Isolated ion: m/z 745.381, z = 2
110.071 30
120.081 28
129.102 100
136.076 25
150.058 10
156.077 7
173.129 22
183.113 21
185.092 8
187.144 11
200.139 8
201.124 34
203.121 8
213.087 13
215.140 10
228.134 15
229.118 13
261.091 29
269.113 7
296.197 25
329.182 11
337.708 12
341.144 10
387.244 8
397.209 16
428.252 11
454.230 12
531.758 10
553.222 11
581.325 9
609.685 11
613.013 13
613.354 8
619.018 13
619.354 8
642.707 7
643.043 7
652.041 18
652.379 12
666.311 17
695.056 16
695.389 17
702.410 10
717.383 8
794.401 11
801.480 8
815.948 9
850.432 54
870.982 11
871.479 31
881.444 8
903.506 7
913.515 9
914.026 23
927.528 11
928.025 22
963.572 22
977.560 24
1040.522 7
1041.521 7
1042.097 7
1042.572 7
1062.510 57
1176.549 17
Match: VTLNPDPNEIKSY
How sure: very high, 99%
Chemical formula: C66H104N16O23
Matched intensity: 34%
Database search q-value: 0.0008
Protein match: Isopentenyl-diphosphate Delta-isomerase 1 (IDI1, Q13907)
Measured neutral mass: 1488.747 Da
Labelled peaks:
| m/z | ion |
|---|---|
| 136.076 | imm. Y |
| 173.129 | a2 |
| 183.113 | b2-H2O |
| 201.124 | b2 |
| 269.113 | y2 |
| 296.197 | b3-H2O |
| 329.182 | int. TLN |
| 341.144 | int. PNE |
| 397.209 | y3 |
| 428.252 | b4 |
| 454.230 | int. PNEI |
| 531.758 | y9++ |
| 553.222 | int. PDPNE |
| 666.311 | int. PDPNEI |
| 850.432 | y7 |
| 1062.510 | y9 |
| 1176.549 | y10 |

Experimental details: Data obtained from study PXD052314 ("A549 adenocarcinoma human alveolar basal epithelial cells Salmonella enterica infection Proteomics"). The study covers Escherichia coli and Homo sapiens. Recorded for this sample: strain: A549; material: cells. The peptides were measured without protease digestion. These are HCD spectra acquired on Orbitrap Exploris 480.